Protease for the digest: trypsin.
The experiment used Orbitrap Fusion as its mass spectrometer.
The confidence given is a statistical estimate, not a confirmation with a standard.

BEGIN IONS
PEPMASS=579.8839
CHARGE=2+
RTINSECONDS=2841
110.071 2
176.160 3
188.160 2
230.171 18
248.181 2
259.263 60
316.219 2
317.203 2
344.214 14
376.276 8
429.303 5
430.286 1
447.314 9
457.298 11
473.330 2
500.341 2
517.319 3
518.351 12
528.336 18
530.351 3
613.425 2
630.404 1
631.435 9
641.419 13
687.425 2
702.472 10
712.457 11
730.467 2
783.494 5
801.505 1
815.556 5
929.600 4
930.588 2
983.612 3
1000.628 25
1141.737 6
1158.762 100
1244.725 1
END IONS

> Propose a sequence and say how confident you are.
(+229.16)-NLALAAK(+229.16) [0.99]

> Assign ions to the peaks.
376.276 -> y1 | 447.314 -> y2 | 518.351 -> y3 | 631.435 -> y4 | 316.219 -> y4++ | 702.472 -> y5 | 815.556 -> y6 | 344.214 -> b1 | 457.298 -> b2 | 528.336 -> b3 | 641.419 -> b4 | 712.457 -> b5 | 783.494 -> b6 | 430.286 -> y2-NH3 | 613.425 -> y4-H2O | 429.303 -> a2 | 500.341 -> a3 | 1158.762 -> parent | 230.171 -> cleaved tag

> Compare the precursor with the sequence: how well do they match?
The calculated value is m/z 579.8842, and the resulting error is -0.5 ppm.

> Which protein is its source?
Large ribosomal subunit protein uL10 (rplJ, P42923), residues 149 to 155.

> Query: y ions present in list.
y1, y2, y3, y4, y5 and y6.

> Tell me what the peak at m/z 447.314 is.
Peak m/z 447.314 -> y2: the last 2 residues (AK), charge 1+.